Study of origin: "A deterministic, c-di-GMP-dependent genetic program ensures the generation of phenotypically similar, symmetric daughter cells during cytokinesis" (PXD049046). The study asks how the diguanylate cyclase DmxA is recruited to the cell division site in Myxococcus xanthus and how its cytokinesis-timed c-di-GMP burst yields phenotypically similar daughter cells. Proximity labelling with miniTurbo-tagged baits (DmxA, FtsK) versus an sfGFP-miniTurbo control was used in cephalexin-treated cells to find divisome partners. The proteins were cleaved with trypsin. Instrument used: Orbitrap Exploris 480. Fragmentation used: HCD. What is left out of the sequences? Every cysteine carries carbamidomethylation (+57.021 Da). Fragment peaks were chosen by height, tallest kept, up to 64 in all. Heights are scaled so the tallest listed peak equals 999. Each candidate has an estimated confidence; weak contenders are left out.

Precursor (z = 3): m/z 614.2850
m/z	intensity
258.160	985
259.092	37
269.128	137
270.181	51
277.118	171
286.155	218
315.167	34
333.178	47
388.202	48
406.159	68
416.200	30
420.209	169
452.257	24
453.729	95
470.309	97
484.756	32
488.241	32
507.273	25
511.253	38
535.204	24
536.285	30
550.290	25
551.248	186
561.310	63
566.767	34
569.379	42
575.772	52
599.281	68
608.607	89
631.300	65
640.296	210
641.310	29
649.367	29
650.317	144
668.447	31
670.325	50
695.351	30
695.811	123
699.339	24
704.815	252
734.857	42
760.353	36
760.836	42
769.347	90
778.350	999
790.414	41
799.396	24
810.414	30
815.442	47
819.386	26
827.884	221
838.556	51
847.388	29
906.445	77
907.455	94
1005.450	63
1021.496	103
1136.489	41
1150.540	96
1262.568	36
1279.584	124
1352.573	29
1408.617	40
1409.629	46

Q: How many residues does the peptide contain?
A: Residue count: 15.

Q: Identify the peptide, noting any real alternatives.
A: WVFEEENEKVMSEGK
Match probability: 99%

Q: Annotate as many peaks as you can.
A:
258.160,a2
259.092,internal-EE
277.118,internal-FE
286.155,b2
315.167,y3-H2O
333.178,y3
406.159,internal-FEE
420.209,y4
511.253,y9++
535.204,internal-FEEE
551.248,y5
566.767,y10-H2O++
575.772,y10++
608.607,precursor-NH3+++
640.296,y11++
650.317,y6
695.811,y12-H2O++
704.815,y12++
769.347,y13-H2O++
778.350,y13++
827.884,y14++
907.455,y8
1021.496,y9
1150.540,y10
1262.568,y11-NH3
1279.584,y11
1408.617,y12
1409.629,y12 isotope

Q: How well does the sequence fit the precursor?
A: The computed m/z is 614.2856; the error is therefore -0.9 ppm.

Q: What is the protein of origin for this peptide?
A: DNA-directed RNA polymerase subunit beta' (rpoC, Q1D7U2), residues 1274 to 1288.